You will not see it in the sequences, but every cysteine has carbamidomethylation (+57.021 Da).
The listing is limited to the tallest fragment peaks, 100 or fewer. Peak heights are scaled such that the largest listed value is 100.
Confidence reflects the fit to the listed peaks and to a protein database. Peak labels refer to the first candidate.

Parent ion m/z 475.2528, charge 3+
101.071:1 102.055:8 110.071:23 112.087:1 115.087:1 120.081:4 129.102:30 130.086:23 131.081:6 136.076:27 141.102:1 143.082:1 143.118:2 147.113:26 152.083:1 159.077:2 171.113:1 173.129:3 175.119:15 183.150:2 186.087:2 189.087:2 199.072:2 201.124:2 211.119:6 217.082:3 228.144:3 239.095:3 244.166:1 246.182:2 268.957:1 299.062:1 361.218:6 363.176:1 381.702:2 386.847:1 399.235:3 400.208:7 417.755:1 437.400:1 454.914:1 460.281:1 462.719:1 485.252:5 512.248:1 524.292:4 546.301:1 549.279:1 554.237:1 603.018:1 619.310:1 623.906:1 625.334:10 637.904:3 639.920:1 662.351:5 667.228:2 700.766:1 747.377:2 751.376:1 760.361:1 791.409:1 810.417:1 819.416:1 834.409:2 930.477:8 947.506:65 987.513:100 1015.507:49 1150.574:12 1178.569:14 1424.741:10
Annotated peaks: 110.071 -> Imm-H | 112.087 -> Imm-R-NH3 | 129.102 -> y1-H2O | 130.086 -> y1-NH3 | 136.076 -> Imm-Y | 147.113 -> y1 | 211.119 -> b2-NH3 | 228.144 -> b2 | 246.182 -> y2 | 381.702 -> b8^2 | 400.208 -> y7^2 | 524.292 -> b6 | 625.334 -> b7 | 662.351 -> y6 | 987.513 -> a11 | 1015.507 -> b11 | 1150.574 -> a12 | 1178.569 -> b12
Best hit: ARPAAGTHN[Ammonia-loss]GVYVK
Conf.: 0.70
Observed mass: 1422.737 Da

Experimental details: This one is from Trypanosoma brucei. BioID streptavidin enrichment; short SDS-PAGE single band, reduction, alkylation, in-gel trypsin digest; nanoLC C18 108 min gradient on Q Exactive, positive mode, top-12 data-dependent HCD. Recorded for this sample: material: cells; time: bloodstream form. Digestion protease: trypsin. The instrument in this experiment was Q Exactive. Fragment peaks have been charge-reduced to 1+ wherever their charge could be determined.